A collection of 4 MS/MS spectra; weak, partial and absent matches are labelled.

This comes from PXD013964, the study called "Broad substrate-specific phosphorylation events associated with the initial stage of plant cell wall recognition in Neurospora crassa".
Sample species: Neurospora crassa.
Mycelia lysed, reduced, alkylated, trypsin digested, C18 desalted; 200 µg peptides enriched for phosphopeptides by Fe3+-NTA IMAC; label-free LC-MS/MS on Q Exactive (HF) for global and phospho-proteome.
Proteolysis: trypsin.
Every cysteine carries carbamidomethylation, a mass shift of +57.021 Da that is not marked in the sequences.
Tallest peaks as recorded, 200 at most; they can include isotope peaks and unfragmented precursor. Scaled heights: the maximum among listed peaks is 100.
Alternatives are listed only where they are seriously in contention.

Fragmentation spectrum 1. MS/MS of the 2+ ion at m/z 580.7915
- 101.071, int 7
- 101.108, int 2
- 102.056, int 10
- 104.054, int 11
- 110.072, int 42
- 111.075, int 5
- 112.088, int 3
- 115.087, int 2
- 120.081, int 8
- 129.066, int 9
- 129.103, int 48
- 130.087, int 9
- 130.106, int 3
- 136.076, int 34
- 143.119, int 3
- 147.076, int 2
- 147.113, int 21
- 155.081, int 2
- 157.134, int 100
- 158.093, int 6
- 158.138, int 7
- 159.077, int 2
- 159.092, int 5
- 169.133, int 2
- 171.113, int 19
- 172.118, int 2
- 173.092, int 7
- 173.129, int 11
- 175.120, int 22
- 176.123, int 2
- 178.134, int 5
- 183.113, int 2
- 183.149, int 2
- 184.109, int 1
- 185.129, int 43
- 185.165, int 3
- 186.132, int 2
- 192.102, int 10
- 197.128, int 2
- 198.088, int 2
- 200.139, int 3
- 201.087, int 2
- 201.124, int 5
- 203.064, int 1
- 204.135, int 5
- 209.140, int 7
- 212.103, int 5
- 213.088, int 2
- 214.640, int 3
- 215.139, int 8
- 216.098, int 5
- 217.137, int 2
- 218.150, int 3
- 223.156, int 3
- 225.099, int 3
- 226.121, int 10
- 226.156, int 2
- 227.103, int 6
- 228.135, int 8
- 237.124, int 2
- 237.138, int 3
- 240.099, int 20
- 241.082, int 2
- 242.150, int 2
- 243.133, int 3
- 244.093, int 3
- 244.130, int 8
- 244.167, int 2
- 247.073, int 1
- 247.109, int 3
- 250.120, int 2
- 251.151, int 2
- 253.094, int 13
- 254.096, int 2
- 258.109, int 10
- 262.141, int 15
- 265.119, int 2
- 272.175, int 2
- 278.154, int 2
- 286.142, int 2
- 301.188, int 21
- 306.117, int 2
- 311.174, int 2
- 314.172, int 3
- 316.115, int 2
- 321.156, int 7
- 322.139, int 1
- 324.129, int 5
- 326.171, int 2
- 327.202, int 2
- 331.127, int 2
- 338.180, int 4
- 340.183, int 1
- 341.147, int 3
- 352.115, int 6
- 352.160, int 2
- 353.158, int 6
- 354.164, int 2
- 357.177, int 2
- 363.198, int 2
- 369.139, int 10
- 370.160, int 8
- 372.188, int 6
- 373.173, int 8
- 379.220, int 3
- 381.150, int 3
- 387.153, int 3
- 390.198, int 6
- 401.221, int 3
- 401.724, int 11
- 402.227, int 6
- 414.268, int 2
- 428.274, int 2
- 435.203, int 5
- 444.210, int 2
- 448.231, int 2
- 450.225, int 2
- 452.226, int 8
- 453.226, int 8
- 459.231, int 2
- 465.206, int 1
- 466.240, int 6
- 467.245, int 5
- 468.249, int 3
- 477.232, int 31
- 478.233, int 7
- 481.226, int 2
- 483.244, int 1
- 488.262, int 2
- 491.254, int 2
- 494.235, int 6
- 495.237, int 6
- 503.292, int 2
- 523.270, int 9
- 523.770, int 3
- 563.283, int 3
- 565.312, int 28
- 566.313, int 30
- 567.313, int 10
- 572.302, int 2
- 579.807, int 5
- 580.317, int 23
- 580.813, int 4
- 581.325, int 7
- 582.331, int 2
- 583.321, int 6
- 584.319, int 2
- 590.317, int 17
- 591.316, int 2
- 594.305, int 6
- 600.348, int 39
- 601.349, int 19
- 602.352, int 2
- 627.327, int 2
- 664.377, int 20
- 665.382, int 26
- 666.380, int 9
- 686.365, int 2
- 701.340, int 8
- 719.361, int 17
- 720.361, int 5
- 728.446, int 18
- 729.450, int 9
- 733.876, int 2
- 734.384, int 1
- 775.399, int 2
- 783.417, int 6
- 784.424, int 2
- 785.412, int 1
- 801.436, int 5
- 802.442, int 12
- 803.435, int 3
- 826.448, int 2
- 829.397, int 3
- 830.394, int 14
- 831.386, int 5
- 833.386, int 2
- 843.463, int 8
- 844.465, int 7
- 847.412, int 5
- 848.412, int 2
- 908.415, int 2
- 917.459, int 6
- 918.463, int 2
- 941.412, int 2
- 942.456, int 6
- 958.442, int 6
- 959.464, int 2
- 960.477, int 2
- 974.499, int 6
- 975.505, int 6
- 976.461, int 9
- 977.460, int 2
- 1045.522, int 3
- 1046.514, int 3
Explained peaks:
- a2, 157.13
- y1-H2O, 129.10
- b2, 185.13
- y4, 477.23
- y1, 147.11
- y5, 590.32
- y6, 719.36
- y2, 262.14
- y7-NH3, 830.39
- immonium E, 102.06
- int EQE-H2O, 369.14
- y8, 976.46
- y1-NH3, 130.09
- y2-H2O, 244.13
- y3-NH3, 373.17
- immonium Q, 101.07
- a2 iso1, 158.14
- y4 iso1, 478.23
- y8-H2O, 958.44
- y3, 390.20
- y3-H2O, 372.19
- y6 iso1, 720.36
- y7, 847.41
- int EQE, 387.15
- b3, 314.17
- y1-H2O iso1, 130.11
- immonium K, 101.11
- y5 iso1, 591.32
- int SQD, 331.13
- y8 iso1, 977.46
- y7 iso1, 848.41
- int LSQD, 444.21
- y5-H2O, 572.30
- b2 iso1, 186.13
Candidates, best first:
  ALEQELSQDK [0.99]
Formula: C48H81N13O20
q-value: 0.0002
Species: Neurospora crassa
Residues whose order the peaks leave open: A1-L2

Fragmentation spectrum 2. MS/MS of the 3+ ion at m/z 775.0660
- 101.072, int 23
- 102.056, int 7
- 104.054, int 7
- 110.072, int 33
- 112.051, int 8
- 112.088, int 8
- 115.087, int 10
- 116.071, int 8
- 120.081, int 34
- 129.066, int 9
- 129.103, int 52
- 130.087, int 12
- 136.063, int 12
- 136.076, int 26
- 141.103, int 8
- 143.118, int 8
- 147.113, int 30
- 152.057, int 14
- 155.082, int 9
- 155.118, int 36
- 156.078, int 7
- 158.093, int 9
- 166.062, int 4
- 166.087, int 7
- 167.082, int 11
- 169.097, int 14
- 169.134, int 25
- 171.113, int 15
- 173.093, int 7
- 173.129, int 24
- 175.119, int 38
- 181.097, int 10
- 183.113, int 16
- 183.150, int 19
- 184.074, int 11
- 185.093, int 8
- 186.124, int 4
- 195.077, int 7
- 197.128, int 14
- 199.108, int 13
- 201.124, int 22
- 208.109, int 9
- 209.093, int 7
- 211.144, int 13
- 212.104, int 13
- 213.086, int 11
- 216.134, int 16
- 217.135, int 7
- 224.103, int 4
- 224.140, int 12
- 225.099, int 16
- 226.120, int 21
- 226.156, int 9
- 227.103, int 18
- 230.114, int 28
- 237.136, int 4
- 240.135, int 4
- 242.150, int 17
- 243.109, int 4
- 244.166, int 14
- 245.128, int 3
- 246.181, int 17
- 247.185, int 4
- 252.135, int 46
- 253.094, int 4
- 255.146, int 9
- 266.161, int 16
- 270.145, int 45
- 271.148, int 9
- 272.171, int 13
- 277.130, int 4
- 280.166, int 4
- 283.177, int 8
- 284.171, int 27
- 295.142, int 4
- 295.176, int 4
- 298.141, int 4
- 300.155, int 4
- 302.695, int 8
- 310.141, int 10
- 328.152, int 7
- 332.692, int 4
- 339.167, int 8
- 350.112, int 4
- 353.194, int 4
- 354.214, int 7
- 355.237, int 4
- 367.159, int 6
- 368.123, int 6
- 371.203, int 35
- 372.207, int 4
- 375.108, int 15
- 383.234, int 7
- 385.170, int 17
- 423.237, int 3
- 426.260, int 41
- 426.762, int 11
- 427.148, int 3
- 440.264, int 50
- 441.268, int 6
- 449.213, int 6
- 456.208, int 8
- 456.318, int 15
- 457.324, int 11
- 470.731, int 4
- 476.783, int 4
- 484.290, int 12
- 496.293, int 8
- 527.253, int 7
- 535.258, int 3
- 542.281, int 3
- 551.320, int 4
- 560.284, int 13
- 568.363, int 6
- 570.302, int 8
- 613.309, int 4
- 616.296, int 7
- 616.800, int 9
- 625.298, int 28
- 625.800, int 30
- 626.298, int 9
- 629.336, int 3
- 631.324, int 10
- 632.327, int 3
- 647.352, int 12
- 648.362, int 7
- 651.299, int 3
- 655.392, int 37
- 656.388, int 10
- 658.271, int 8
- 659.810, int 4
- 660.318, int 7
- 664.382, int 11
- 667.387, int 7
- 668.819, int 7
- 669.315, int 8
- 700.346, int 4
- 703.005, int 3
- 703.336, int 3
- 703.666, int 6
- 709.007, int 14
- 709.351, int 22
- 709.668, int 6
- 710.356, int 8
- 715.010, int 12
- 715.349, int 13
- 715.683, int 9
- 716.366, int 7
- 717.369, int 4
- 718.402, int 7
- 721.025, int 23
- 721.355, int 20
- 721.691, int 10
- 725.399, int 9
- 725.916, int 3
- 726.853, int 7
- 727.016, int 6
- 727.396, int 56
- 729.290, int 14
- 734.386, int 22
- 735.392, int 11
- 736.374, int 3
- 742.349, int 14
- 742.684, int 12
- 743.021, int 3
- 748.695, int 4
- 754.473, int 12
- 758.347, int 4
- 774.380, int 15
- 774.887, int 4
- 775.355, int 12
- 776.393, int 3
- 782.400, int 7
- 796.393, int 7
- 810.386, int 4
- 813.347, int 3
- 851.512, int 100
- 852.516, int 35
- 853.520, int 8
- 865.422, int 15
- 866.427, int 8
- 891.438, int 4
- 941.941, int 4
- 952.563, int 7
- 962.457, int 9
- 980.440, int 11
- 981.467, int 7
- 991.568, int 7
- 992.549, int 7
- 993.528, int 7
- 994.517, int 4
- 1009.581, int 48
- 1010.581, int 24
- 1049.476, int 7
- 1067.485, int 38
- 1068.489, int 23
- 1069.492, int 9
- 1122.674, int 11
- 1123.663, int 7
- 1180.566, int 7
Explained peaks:
- y8, 851.51
- y4, 440.26
- y10, 1009.58
- y8^2+, 426.26
- y1, 175.12
- y6, 655.39
- y8 iso1, 852.52
- y10 iso1, 1010.58
- a1, 101.07
- b2, 226.12
- b3-H2O, 375.11
- b7-NH3, 729.29
- y2, 272.17
- y11, 1122.67
- y8^2+ iso1, 426.76
- int PET-H2O, 310.14
- y2-NH3, 255.15
- b2-H2O, 208.11
- y1-NH3, 158.09
- y8 iso2, 853.52
- b6-NH3, 658.27
- int PETQ, 456.21
- int PGK, 283.18
- immonium R-NH3, 112.09
- y10-H2O^2+, 496.29
- y10-NH3, 992.55
- immonium E, 102.06
- int PGKA, 354.21
- b2-NH3, 209.09
- y10-H2O, 991.57
- int PET, 328.15
- y13-H2O^2+, 667.39
- y9, 952.56
- y4 iso1, 441.27
- b5-H3PO4, 449.21
- y5, 568.36
- int APE, 298.14
- y9^2+, 476.78
- b3-H3PO4, 295.14
- b15-H3PO4^2+, 736.37
- y4-NH3, 423.24
Candidates, best first:
  QPS[Phospho]PGKAPETQLGTPVSKPAPR [0.90]
Formula: C98H164N29O34P
Species: Neurospora crassa
Residues whose order the peaks leave open: Q1-P2, S3-Q11, P15-V16, P19-A20

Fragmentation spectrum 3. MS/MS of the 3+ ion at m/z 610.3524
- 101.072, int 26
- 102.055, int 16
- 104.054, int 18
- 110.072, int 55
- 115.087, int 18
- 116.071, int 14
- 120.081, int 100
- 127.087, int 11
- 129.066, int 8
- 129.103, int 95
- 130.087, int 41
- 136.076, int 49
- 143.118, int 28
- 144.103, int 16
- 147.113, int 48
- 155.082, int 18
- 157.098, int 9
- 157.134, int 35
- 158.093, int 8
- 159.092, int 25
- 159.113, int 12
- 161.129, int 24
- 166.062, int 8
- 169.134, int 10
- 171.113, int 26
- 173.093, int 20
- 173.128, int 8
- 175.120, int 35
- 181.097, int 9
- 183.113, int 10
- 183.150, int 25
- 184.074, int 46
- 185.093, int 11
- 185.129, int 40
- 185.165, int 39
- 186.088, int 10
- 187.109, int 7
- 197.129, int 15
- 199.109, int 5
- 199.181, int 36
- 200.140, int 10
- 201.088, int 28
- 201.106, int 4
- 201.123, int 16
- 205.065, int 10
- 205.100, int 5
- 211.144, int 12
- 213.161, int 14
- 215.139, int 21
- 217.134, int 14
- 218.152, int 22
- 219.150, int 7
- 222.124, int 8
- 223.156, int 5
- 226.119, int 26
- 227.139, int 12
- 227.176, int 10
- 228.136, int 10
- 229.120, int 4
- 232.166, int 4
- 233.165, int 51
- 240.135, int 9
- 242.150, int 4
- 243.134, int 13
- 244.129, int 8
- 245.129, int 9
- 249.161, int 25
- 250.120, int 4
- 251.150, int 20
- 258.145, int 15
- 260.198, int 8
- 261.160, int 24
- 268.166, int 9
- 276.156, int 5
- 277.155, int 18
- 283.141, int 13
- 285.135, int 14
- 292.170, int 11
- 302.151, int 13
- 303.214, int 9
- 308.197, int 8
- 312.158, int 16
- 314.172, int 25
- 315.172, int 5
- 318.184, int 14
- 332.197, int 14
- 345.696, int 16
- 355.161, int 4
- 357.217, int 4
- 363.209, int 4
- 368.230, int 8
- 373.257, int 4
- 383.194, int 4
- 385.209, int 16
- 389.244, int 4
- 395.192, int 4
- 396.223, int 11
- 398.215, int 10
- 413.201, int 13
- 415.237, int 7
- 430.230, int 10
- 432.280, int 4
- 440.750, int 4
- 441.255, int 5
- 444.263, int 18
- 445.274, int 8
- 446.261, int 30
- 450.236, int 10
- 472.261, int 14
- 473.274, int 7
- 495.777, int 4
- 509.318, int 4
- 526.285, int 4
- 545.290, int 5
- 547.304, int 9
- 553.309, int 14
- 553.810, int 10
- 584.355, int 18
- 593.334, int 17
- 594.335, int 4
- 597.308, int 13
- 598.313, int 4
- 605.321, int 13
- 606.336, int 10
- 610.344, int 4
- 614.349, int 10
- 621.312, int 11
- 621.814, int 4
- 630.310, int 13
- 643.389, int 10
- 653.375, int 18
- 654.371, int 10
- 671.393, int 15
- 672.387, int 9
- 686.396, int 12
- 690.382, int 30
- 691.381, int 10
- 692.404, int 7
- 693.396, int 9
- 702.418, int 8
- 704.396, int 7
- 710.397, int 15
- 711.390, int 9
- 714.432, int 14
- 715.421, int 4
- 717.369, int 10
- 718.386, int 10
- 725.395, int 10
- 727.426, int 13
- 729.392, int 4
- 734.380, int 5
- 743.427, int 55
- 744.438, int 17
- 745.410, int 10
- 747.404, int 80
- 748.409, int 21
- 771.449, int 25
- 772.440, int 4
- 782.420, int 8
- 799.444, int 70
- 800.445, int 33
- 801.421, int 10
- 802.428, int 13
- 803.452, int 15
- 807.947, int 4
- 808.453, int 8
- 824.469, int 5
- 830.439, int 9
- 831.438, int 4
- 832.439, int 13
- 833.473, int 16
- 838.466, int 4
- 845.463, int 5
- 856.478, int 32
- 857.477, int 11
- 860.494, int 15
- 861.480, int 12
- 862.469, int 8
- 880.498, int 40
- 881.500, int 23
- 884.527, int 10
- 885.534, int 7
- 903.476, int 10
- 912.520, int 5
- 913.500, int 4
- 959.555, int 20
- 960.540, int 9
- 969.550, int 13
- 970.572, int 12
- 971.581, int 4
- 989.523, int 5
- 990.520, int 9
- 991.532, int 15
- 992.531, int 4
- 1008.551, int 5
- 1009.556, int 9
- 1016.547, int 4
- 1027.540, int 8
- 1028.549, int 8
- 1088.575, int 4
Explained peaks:
- immonium F, 120.08
- y1-H2O, 129.10
- y7, 747.40
- y1, 147.11
- y1-NH3, 130.09
- a2, 199.18
- b8, 856.48
- y4, 446.26
- y6, 690.38
- y7 iso1, 748.41
- y5, 593.33
- y6^2+, 345.70
- immonium E, 102.06
- b16-NH3^2+, 833.47
- y2-H2O, 258.15
- y8, 860.49
- b7-NH3, 710.40
- int FGL, 318.18
- int GPF, 302.15
- b9, 969.55
- b7, 727.43
- b4-NH3^2+, 227.14
- b8 iso1, 857.48
- b6, 614.35
- y6 iso1, 691.38
- b2, 227.18
- int LGP, 268.17
- b13^2+, 692.40
- int LGPF, 415.24
- y2, 276.16
- b8-H2O, 838.47
- y3, 389.24
- y7-H2O, 729.39
- y5 iso1, 594.34
- b5-H2O, 509.32
Candidates, best first:
  ILDKGSIELLGPFGLEK [0.99]
Formula: C85H141N19O25
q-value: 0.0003
Species: Neurospora crassa
Residues whose order the peaks leave open: D3-S6

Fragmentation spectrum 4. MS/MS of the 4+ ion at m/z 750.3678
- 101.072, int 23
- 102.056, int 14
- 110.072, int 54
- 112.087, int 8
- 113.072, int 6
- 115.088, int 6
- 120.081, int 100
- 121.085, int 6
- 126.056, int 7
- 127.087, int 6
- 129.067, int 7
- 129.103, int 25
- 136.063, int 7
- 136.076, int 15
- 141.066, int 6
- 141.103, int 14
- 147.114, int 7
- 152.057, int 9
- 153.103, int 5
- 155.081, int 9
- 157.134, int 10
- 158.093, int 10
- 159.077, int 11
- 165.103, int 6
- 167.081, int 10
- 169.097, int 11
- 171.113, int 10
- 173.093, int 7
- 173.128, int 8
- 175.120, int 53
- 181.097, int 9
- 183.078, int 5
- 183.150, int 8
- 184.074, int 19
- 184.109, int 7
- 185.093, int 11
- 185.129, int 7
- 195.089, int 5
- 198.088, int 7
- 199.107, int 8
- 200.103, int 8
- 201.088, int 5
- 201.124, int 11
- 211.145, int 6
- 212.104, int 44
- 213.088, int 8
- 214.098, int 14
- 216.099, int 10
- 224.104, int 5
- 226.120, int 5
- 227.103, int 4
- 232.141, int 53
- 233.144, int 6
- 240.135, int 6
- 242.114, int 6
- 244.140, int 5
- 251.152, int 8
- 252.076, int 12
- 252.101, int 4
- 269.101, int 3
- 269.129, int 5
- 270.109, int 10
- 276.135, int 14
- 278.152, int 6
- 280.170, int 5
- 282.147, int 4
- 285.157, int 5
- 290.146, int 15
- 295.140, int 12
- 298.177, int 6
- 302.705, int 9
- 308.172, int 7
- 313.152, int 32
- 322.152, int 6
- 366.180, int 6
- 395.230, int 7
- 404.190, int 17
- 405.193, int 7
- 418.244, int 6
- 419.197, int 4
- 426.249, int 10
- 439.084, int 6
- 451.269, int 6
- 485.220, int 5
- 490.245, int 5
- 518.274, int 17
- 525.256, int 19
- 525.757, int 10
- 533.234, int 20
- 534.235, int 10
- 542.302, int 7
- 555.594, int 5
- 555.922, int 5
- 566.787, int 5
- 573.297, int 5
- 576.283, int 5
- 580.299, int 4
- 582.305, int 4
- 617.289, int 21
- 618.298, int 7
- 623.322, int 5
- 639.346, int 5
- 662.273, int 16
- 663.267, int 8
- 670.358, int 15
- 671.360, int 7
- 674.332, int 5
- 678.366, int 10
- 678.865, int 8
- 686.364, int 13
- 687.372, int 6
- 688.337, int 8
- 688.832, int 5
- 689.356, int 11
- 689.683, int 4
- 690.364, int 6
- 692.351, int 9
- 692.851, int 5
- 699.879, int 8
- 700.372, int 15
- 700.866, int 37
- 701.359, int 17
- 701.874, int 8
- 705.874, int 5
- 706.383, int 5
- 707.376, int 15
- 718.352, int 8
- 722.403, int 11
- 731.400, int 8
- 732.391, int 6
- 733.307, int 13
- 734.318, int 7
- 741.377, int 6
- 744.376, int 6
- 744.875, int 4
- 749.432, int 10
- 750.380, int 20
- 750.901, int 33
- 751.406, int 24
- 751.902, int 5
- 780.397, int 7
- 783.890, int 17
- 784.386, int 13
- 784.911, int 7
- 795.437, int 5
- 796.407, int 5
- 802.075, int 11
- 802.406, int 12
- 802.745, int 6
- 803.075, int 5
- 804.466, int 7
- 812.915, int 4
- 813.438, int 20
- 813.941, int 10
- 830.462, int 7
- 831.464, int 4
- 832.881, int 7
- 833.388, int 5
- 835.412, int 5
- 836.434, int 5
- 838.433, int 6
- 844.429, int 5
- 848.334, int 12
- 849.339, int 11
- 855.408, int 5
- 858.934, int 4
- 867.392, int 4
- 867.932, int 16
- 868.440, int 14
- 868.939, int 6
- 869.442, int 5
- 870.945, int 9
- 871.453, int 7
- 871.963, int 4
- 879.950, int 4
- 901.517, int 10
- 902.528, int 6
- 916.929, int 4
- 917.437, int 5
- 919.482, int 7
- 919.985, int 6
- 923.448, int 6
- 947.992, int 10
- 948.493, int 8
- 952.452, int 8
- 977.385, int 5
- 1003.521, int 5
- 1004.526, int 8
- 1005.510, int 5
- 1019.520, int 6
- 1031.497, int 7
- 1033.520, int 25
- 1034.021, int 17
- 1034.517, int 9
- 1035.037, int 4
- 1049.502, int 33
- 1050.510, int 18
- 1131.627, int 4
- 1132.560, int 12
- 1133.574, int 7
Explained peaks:
- immonium F, 120.08
- immonium H, 110.07
- y1, 175.12
- y9, 1049.50
- int PNT, 313.15
- immonium Q, 101.07
- y5, 617.29
- y9^2+, 525.26
- y9 iso1, 1050.51
- y14-H3PO4^2+, 783.89
- y16-H3PO4^2+, 867.93
- y2, 290.15
- int PPSLFQ, 670.36
- y16-H3PO4^2+ iso1, 868.44
- immonium E, 102.06
- y14-H3PO4^2+ iso1, 784.39
- y10-H3PO4, 1132.56
- int PNT-H2O, 295.14
- y9^2+ iso1, 525.76
- a2, 157.13
- y1-NH3, 158.09
- y8, 952.45
- immonium R-NH3, 112.09
- b2, 185.13
- int PPSL, 395.23
- y9-H2O, 1031.50
- y5 iso1, 618.30
- int PPSLF, 542.30
- y14^2+, 832.88
- int PPSLFQ iso1, 671.36
- y16-H3PO4^2+ iso2, 868.94
- int PSL, 298.18
- immonium F iso1, 121.09
- int PSH, 322.15
- y11-H3PO4^2+, 623.32
- y7, 855.41
- y18-H3PO4^2+, 1005.51
- int PAPSH, 490.25
- y14^3+, 555.59
- y16-H3PO4^2+ iso3, 869.44
- y14^2+ iso1, 833.39
- y16^2+ iso1, 917.44
- y3, 419.20
- int PPS, 282.15
- y16^2+, 916.93
Candidates, best first:
  LAPNTPPSLFQPAPSHIT[Phospho]PPHTPTEDR [0.75]
  LAPNTPPSLFQPAPS[Phospho]HITPPHTPTEDR [0.15]
The fragments leave the site open.
Species: Neurospora crassa